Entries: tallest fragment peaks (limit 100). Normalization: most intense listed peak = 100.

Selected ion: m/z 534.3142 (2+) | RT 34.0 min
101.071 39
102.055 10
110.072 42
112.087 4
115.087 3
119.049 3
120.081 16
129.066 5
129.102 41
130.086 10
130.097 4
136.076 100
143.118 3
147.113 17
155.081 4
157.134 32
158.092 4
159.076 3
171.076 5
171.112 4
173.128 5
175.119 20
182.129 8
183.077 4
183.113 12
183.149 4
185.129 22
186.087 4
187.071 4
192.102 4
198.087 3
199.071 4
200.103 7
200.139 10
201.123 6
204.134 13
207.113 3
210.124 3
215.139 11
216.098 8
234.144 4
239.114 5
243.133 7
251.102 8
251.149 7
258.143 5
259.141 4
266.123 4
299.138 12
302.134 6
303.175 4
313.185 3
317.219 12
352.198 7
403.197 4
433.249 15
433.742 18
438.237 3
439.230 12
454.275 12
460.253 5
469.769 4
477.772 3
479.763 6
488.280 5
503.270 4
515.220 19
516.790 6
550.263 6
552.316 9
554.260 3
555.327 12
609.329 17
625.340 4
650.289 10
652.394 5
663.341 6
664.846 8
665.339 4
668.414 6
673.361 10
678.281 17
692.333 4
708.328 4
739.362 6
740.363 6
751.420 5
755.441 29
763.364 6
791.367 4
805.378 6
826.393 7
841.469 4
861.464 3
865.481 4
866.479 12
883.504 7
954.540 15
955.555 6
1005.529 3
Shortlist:
#1 IAQSLTHLGK [0.99]
Modified residues: none | Calculated mass: 1066.6135 Da | Precursor error: +0.3 ppm | Share of listed intensity explained: 41% | Bonds covered: 9 of 9 | Protein: 26S proteasome non-ATPase regulatory subunit 2 (Rpn1, Q9VW54)
Marked peaks:
  147.113 y1 +K
  204.134 y2 +G
  317.219 y3 +L
  454.275 y4 +H
  555.327 y5 +T
  668.414 y6 +L
  755.441 y7 +S
  883.504 y8 +Q
  954.540 y9 +A
  477.772 y9²⁺
  185.129 b2 +IA
  313.185 b3 +Q
  751.420 b7
  129.102 y1-H2O
  130.086 y1-NH3
  865.481 y8-H2O
  866.479 y8-NH3
  433.249 y8-H2O²⁺
  433.742 y8-NH3²⁺
  157.134 a2
  352.198 LTH internal
  439.230 SLTH internal
  101.071 Q immonium
  110.072 H immonium

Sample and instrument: The sample was sourced from Drosophila melanogaster. enzyme=trypsin. The measurements used Q Exactive as the mass spectrometer and HCD for fragmentation.